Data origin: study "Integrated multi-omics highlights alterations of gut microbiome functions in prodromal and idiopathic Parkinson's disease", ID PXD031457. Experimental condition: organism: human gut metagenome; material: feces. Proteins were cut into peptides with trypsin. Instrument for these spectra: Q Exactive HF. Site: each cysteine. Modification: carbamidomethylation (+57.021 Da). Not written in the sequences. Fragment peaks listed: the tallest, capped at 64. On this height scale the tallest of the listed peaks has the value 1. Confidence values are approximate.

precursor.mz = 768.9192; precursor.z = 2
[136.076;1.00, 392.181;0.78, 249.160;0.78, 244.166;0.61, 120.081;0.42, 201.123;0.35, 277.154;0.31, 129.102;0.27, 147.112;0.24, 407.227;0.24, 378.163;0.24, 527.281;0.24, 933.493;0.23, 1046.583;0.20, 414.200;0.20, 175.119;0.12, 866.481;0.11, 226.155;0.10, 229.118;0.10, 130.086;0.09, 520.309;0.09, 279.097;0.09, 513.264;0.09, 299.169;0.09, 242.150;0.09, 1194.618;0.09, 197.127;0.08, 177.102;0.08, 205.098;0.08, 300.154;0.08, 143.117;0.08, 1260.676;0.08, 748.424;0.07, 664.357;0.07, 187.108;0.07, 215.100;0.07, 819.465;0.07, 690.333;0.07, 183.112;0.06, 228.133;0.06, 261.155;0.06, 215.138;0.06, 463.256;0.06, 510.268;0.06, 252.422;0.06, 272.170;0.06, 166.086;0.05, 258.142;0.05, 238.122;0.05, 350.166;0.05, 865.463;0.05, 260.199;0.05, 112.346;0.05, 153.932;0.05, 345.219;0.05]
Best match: IYDVLNALDLYPK
Confidence: 99%
Not ruled out: none
Modified residues: none
Precursor mass error: +0.2 ppm
Share of listed intensity explained: 72%
Precursor neutral mass: 1535.824 Da
Residues the ladder does not order: I1-Y2, L8-D9
Peak assignments: [(147.112, "y1"), (244.166, "y2"), (407.227, "y3"), (520.309, "y4"), (748.424, "y6"), (819.465, "y7"), (933.493, "y8"), (1046.583, "y9"), (1260.676, "y11"), (277.154, "b2"), (392.181, "b3"), (129.102, "y1-H2O"), (130.086, "y1-NH3"), (226.155, "y2-H2O"), (249.160, "a2"), (187.108, "internal DV-CO"), (201.123, "internal LD-CO"), (215.100, "internal DV"), (228.133, "internal LN"), (229.118, "internal LD"), (279.097, "internal YD"), (299.169, "internal LNA"), (300.154, "internal ALD"), (378.163, "internal YDV"), (414.200, "internal NALD"), (136.076, "imm Y")]